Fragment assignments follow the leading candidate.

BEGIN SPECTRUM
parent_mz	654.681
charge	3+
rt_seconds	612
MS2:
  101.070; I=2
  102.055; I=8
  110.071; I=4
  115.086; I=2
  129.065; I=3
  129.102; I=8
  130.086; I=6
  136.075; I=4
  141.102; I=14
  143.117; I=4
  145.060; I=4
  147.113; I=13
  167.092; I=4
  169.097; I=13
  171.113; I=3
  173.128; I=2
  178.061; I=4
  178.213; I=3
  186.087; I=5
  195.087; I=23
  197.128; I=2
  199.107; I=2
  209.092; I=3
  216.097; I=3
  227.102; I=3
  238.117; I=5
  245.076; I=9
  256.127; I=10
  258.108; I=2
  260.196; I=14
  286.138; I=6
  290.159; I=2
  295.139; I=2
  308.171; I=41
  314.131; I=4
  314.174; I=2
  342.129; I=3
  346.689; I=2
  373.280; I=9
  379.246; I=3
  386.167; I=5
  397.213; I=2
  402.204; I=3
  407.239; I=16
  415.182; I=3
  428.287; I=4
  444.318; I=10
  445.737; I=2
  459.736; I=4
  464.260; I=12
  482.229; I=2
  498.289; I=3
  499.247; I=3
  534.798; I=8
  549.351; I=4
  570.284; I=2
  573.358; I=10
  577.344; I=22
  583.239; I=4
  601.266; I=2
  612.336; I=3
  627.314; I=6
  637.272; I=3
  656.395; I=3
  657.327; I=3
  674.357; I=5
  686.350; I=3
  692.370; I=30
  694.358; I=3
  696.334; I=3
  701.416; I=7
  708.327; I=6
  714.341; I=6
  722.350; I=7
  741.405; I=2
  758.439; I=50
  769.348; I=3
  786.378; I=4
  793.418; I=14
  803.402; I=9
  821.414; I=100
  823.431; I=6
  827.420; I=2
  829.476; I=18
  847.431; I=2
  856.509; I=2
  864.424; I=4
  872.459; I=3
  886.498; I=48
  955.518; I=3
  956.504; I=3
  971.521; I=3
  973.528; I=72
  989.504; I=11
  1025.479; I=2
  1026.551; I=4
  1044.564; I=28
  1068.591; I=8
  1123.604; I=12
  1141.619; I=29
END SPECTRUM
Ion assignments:
| m/z | ion |
|---|---|
| 821.414 | b8 |
| 973.528 | y10 |
| 758.439 | y7 |
| 886.498 | y9 |
| 308.171 | b3 |
| 692.370 | b7 |
| 1141.619 | y12 |
| 1044.564 | y11 |
| 195.087 | b2 |
| 577.344 | b6 |
| 829.476 | y8 |
| 407.239 | b4 |
| 260.196 | y2 |
| 141.102 | internal PA-CO |
| 793.418 | a8 |
| 147.113 | y1 |
| 169.097 | internal PA |
| 464.260 | b5 |
| 1123.604 | y12-H2O |
| 989.504 | b10 |
| 444.318 | y4 |
| 256.127 | internal PAS |
| 573.358 | y5 |
| 373.280 | y3 |
| 803.402 | b8-H2O |
| 245.076 | internal DE |
| 102.055 | E immonium |
| 129.102 | y1-H2O |
| 701.416 | y6 |
| 130.086 | y1-NH3 |
| 286.138 | internal GLD |
| 238.117 | internal PAS-H2O |
| 186.087 | internal GQ |
| 674.357 | b7-H2O |
| 386.167 | internal AGQE |
| 549.351 | a6 |
| 1026.551 | y11-H2O |
| 459.736 | b9++ |
| 110.071 | H immonium |
| 786.378 | b17-H2O++ |
| 167.092 | a2 |
| 145.060 | internal SG |
| 143.117 | internal GL-CO |
| 227.102 | internal EP |
| 129.065 | internal GA |
| 956.504 | y10-NH3 |
| 955.518 | y10-H2O |
| 216.097 | internal ASG |
| 209.092 | internal EP-H2O |
| 171.113 | internal GL |
| 415.182 | internal GLDE |
| 342.129 | internal DEP |
| 379.246 | a4 |
| 402.204 | b8-H2O++ |
| 741.405 | y7-NH3 |
| 101.070 | Q immonium |
| 258.108 | internal QE |
| 199.107 | internal EP-CO |
| 290.159 | b3-H2O |
| 346.689 | b7++ |
Candidates:
  GHLVGLDEPASGAGQEALLK [secure]
Chemical formula: C85H140N24O29; Cleavages seen: 18 of 19; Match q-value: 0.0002; Precursor neutral mass: 1961.021 Da; Order not shown by the fragments: G1-H2

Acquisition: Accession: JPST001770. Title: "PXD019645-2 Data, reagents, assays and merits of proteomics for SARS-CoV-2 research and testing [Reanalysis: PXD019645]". enzyme=trypsin. Spectra were acquired on Orbitrap Fusion Lumos.